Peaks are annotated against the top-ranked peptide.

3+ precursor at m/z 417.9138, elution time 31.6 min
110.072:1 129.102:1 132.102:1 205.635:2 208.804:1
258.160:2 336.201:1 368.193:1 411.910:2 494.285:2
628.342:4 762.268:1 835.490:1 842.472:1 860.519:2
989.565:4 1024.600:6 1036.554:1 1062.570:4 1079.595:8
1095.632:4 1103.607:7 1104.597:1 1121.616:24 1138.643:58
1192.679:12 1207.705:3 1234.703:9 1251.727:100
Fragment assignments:
* 132.10 = y1+
* 628.34 = y5+
* 842.47 = y7+
* 1095.63 = y9+
* 205.64 = b3++
* 494.29 = b4-NH3+
* 860.52 = b7-NH3+
* 989.57 = b8-NH3+
* 1103.61 = b9-NH3+
* 411.91 = precursor-H2O+++
* 1251.73 = precursor+
Assignment: RPRTIPRENI (90%)
PTMs: none | Precursor mass error: -0.9 ppm | Explained intensity: 48% | Bonds covered: 4 of 9 | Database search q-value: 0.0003 | Source protein: Chromodomain-helicase-DNA-binding protein 1 (CHD1, O14646) | Residues: 1114-1123 | Species: Homo sapiens

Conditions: Material from Homo sapiens was analysed. Experimental condition: material: lung tumor tissue; clinical group: non-small cell lung carcinoma; extract: MHC class I immunoprecipitation (W6/32), eluted peptides. Digestion: none; peptides measured without protease treatment. These spectra were measured on orbitrap.